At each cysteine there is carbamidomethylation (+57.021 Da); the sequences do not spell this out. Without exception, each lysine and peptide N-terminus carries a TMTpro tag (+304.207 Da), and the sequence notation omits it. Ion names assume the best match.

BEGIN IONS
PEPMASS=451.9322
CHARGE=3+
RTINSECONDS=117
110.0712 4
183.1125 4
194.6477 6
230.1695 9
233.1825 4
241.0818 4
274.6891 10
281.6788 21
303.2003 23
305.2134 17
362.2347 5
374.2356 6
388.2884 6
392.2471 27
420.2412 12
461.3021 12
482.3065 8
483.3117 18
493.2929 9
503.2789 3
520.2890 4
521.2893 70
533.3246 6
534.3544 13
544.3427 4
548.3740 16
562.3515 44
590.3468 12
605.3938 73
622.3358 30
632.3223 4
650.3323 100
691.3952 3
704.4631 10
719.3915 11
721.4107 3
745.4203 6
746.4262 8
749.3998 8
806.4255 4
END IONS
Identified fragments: 534.3544 [y2 +T[Dehydrated]K], 605.3938 [y3 +A], 303.2003 [y3++], 704.4631 [y4 +V], 392.2471 [b1 +S], 521.2893 [b2 +E], 650.3323 [b3 +E], 749.3998 [b4 +V], 503.2789 [b2-H2O], 632.3223 [b3-H2O], 493.2929 [a2], 622.3358 [a3], 305.2134 [intact tag]
Call: SEEVAT[Dehydrated]K (prob. 90%)
Precursor error: -3.6 ppm
Intensity explained: 61%
Bond coverage: 5 of 6
Source protein: Neurofilament medium polypeptide (NEFM, P07197)
Location: 592-598
Protein's organism: Homo sapiens
Measured neutral mass: 1352.775 Da

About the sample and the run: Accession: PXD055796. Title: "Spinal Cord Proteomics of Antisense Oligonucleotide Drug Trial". Species of origin: Homo sapiens. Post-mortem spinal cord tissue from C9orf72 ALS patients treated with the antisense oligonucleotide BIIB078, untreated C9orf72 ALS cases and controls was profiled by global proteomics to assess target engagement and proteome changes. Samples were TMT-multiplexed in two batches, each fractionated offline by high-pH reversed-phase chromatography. Proteolysis: trypsin. The fragmentation method was HCD, and the measurements were made on Orbitrap Astral.